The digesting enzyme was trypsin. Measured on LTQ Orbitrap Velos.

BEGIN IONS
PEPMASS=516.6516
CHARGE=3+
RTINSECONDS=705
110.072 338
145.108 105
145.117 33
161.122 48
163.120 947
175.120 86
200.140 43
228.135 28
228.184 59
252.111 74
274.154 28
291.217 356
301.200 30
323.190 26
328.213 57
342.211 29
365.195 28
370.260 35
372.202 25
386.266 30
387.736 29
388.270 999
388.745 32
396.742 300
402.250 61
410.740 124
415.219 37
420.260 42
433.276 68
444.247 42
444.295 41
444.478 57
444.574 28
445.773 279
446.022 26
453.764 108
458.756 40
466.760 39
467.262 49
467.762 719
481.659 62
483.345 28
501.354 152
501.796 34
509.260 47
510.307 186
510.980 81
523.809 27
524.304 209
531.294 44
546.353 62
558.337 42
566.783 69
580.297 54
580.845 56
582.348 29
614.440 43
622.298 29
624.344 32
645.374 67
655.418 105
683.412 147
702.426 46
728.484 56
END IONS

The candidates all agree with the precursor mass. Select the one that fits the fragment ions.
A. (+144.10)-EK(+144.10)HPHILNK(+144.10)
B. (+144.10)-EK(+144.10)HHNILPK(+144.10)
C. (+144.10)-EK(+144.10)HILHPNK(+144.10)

Answer: B
Matched ions (b and y): 7 for A, 14 for B and 8 for C.

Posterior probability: 99%
Labelled peaks: y2 = 388.27, b5^2 = 467.76, y1 = 291.22, Imm-H = 110.07, b6^2 = 524.30, y3 = 501.35, b3 = 683.41, b4^2 = 410.74, a3 = 655.42, whole tag = 145.11, prec-17^3 = 510.98, internal-HN = 252.11, y6^2 = 433.28, b2 = 546.35, y5 = 728.48, b7^2 = 580.85, internal-NI-28 = 200.14, y4 = 614.44, b5-18^2 = 458.76, y2-18 = 370.26, b3^2 = 342.21, b1 = 274.15, internal-NI = 228.14, internal-HNI = 365.20, y3-18 = 483.35